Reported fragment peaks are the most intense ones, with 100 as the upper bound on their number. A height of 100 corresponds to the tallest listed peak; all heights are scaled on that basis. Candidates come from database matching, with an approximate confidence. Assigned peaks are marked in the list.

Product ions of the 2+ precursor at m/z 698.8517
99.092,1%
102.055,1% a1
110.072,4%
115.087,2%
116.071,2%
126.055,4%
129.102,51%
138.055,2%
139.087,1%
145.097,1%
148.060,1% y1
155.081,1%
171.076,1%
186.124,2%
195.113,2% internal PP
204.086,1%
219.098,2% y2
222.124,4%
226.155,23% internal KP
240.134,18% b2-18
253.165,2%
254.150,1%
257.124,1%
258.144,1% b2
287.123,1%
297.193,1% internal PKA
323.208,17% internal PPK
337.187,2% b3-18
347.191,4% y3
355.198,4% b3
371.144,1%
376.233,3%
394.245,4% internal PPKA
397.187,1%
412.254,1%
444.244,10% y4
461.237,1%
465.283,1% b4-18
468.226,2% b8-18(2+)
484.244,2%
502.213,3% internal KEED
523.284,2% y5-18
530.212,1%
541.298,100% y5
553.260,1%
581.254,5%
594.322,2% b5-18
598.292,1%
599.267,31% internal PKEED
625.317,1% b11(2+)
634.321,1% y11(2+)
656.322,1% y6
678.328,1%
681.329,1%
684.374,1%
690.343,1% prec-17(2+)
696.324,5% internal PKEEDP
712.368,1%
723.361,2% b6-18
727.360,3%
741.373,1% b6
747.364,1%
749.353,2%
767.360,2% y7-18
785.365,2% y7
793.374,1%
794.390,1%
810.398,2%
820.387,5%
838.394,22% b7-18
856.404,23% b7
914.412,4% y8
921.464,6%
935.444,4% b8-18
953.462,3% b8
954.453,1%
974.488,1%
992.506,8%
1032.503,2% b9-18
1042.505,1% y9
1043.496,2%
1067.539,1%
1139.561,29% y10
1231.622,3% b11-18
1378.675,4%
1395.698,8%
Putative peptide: EKPKEEDPPKAE (very strong, 99%)
Formula: C60H97N15O23 | Mass error: +0.5 ppm | Backbone bonds with an ion: 11 of 11 | From protein: Enamelin (ENAM, Q9NRM1) | Protein's organism: Homo sapiens | Neutral mass: 1395.689 Da

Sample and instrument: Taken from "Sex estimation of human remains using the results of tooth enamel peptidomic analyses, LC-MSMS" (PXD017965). Taxonomy: Homo sapiens. Experimental condition: material: tooth enamel (archaeological remains). Enzyme: none (no digestion step). Instrument for these spectra: Q Exactive.